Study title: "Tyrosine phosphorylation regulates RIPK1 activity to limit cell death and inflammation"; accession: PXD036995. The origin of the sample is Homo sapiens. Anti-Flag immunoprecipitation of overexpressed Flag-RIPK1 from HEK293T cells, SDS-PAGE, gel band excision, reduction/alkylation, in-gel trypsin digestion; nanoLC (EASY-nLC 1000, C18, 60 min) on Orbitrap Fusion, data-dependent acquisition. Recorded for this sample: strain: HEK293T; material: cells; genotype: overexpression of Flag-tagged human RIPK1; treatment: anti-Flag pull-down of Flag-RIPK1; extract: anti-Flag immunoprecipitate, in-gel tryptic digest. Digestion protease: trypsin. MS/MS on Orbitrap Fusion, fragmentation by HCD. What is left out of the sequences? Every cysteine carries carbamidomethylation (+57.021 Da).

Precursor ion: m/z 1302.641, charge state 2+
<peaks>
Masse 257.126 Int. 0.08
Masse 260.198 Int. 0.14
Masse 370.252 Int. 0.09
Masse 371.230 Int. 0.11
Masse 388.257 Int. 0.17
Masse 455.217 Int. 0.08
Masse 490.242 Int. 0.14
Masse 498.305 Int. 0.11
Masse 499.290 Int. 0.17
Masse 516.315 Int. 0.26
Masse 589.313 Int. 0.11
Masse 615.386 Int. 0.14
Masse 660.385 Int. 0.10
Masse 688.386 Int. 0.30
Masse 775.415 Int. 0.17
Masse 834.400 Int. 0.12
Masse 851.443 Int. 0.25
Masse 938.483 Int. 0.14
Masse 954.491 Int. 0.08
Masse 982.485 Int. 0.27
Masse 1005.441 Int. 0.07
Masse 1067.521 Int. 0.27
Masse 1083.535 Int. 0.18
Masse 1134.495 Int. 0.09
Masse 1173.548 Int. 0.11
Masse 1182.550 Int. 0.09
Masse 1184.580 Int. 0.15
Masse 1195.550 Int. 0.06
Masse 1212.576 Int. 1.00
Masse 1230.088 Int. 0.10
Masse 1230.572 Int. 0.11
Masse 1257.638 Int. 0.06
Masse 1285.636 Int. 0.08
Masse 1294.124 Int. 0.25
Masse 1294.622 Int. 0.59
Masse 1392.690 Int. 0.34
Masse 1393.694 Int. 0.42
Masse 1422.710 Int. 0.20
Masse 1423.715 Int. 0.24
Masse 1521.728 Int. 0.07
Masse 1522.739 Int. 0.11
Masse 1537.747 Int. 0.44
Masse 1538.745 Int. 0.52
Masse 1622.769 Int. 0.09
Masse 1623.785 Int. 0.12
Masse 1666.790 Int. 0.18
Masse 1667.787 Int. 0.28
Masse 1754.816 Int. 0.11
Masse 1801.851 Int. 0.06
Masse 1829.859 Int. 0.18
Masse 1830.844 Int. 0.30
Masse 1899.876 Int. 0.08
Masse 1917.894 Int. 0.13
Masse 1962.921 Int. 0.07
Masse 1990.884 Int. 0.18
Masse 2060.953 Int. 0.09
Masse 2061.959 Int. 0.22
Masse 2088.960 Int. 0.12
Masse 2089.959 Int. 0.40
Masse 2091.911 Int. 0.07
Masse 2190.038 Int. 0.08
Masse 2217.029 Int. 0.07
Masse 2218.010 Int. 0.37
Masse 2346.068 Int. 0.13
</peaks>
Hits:
#1 RGFEVVYMTEPIDEYCVQQLK	99%
Elemental formula: C116H178N28O36S2; Monoisotopic mass: 2603.2400 Da; Bonds covered: 15 of 20; From protein: Heat shock protein HSP 90-beta (HSP90AB1, P08238); Residues: 506-526; Order not fixed by the main ion series: R1-E4, P11-I12, L20-K21
Explained peaks: 260.198 [y2 +LK], 388.257 [y3 +Q], 516.315 [y4 +Q], 615.386 [y5 +V], 775.415 [y6 +C], 938.483 [y7 +Y], 1067.521 [y8 +E], 1182.550 [y9 +D], 1392.690 [y11 +PI], 1521.728 [y12 +E], 1622.769 [y13 +T], 490.242 [b4], 589.313 [b5 +V], 688.386 [b6 +V], 851.443 [b7 +Y], 982.485 [b8 +M], 1083.535 [b9 +T], 1212.576 [b10 +E], 1422.710 [b12 +PI], 1537.747 [b13 +D], 1666.790 [b14 +E], 1829.859 [b15 +Y], 2088.960 [b17 +CV], 2217.029 [b18 +Q], 371.230 [y3-NH3], 498.305 [y4-H2O], 499.290 [y4-NH3], 1899.876 [y15-NH3], 1195.550 [b10-NH3], 660.385 [a6], 954.491 [a8], 1184.580 [a10], 1801.851 [a15], 2060.953 [a17], 1294.124 [prec-NH3^2], 257.126 [int. QQ], 455.217 [int. EPID], 1294.622 [prec-NH3^2+i], 1393.694 [y11+i], 1423.715 [b12+i], 1522.739 [y12+i], 1538.745 [b13+i], 1623.785 [y13+i], 1667.787 [b14+i], 2061.959 [a17+i]